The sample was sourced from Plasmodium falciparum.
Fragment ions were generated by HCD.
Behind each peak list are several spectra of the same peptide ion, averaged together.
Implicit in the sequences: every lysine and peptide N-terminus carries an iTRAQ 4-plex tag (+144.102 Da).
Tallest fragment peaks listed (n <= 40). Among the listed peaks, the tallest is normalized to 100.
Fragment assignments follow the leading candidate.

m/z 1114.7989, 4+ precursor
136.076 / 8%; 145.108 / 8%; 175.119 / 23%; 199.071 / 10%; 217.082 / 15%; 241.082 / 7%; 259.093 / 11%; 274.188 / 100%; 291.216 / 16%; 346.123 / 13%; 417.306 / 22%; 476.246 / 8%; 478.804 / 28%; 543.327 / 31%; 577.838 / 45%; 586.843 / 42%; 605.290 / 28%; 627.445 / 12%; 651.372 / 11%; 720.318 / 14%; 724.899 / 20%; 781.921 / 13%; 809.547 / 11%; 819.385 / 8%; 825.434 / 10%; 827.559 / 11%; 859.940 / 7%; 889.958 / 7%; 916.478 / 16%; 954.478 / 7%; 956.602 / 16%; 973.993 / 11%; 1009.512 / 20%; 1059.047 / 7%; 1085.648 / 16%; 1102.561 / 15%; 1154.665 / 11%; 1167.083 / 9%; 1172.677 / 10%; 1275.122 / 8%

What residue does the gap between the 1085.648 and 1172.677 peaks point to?
Subtraction gives 87.029, which matches the residue mass of serine (S) (87.032).

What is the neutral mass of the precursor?
With 1.00728 as the proton mass, (m/z − 1.00728) × 4 = 4455.166 Da.

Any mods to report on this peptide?
No, nothing to report.

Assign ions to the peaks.
175.119: y1
274.188: y2
476.246: y4
605.290: y5
720.318: y6
819.385: y7
859.940: y13^2
916.478: y14^2
973.993: y15^2
1009.512: y16^2
1059.047: y17^2
1102.561: y18^2
1167.083: y19^2
1275.122: y21^2
417.306: b1
627.445: b3
827.559: b5
956.602: b6
478.804: b6^2
1085.648: b7
543.327: b7^2
1172.677: b8
586.843: b8^2
724.899: b10^2
781.921: b11^2
825.434: b12^2
889.958: b13^2
954.478: b14^2
809.547: b5-18
1154.665: b8-18
577.838: b8-18^2
651.372: b9-18^2
199.071: internal ES-18
217.082: internal ES
241.082: internal EE-18
259.093: internal EE
346.123: internal EES
145.108: cleaved tag

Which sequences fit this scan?
KPLSIEESFENSEESEESVADIQQLEEKVDESDVR (99%)

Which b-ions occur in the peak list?
b1, b3, b5, b6, b7, b8, b10, b11, b12, b13 and b14.

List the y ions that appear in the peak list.
y1, y2, y4, y5, y6, y7, y13, y14, y15, y16, y17, y18, y19 and y21.

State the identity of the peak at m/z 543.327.
Identity of m/z 543.327: b7^2 - the first 7 residues (KPLSIEE), charge 2+.